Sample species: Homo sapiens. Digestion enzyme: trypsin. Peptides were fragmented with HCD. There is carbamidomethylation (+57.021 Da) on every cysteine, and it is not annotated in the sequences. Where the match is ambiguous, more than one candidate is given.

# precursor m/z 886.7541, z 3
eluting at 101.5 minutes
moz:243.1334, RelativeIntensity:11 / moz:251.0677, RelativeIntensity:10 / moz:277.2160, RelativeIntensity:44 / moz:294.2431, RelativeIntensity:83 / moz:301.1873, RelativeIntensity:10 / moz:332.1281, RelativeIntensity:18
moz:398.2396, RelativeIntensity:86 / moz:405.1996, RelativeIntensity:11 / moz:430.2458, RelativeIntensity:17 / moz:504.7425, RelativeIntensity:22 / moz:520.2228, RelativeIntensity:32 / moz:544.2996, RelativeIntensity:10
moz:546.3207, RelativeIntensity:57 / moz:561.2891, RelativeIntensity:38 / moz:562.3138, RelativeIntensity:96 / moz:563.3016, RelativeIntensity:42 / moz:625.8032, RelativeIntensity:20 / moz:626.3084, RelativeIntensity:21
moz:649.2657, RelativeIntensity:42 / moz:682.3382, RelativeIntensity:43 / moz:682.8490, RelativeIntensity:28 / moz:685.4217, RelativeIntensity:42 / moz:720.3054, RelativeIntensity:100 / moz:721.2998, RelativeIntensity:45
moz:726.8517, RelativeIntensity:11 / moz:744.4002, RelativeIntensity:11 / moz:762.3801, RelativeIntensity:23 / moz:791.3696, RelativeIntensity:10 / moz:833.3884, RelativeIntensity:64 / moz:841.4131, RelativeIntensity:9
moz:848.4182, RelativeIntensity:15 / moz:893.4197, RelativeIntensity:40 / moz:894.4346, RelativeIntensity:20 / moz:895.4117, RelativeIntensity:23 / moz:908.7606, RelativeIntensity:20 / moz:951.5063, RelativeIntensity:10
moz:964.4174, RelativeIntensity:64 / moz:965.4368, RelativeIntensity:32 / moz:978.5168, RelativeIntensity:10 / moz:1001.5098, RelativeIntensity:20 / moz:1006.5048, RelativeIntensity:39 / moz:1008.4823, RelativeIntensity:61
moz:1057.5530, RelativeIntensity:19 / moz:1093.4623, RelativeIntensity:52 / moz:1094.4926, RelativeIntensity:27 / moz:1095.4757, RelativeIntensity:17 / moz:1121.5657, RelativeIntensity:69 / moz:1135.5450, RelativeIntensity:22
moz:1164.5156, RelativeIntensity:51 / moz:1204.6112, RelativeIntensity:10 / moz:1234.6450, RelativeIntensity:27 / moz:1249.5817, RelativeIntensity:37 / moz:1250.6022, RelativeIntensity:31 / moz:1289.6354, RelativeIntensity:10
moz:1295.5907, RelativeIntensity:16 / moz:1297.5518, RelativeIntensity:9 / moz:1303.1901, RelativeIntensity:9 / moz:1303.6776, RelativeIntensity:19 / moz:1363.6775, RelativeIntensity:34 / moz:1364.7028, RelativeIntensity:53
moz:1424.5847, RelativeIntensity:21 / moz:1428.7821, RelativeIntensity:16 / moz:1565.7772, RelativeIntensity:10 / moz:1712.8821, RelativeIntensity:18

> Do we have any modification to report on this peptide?
No, nothing to report.

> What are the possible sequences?
LPTHPFEADLLEMAEMIAEDEEK
Est. probability: 99%

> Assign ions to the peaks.
y3 (405.1996) | y4 (520.2228) | y5 (649.2657) | y6 (720.3054) | y7 (833.3884) | y8 (964.4174) | y9 (1093.4623) | y10 (1164.5156) | y12 (1424.5847) | b9 (1008.4823) | b9++ (504.7425) | b10 (1121.5657) | b10++ (561.2891) | b11 (1234.6450) | b12 (1363.6775) | b12++ (682.3382) | b14 (1565.7772) | internal EMA (332.1281)